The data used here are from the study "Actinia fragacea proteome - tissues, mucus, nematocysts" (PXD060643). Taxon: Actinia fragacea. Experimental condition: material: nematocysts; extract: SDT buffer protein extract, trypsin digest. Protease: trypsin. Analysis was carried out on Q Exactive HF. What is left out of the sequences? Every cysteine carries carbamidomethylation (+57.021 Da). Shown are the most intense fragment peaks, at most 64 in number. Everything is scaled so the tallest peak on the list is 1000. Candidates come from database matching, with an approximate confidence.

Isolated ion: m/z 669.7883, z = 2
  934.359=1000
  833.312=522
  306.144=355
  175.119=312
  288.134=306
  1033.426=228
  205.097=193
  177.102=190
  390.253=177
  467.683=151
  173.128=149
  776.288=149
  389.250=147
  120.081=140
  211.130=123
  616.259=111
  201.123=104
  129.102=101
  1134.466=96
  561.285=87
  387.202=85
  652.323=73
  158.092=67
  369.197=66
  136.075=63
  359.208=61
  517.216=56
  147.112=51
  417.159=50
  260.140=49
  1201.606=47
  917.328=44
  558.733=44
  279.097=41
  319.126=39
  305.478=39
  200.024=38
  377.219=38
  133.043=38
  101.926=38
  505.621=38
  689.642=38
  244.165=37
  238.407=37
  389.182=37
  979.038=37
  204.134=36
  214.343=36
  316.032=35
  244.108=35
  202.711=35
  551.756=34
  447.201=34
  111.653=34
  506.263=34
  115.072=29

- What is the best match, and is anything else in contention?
  - GFTVTGCSCGHR 0.99

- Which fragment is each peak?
  120.081 immonium F | 133.043 immonium C(cam) | 158.092 y1-NH3 | 173.128 internal TV-CO | 175.119 y1 | 177.102 a2 | 201.123 internal TV | 205.097 b2 | 288.134 b3-H2O | 306.144 b3 | 369.197 y3 | 387.202 b4-H2O | 417.159 y7++ | 467.683 y8++ | 506.263 b5 | 517.216 y9++ | 558.733 y10-H2O++ | 616.259 y5 | 776.288 y6 | 833.312 y7 | 917.328 y8-NH3 | 934.359 y8 | 1033.426 y9 | 1134.466 y10

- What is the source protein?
  Collagen alpha-1(XIII) chain-like (LOC116304835, A0A6P8IWS6, Actinia tenebrosa), residues 213 to 224.

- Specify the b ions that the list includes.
  b2, b3 and b5.

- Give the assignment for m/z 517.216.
  Peak m/z 517.216 -> y9++: the last 9 residues (VTGCSCGHR), charge 2+.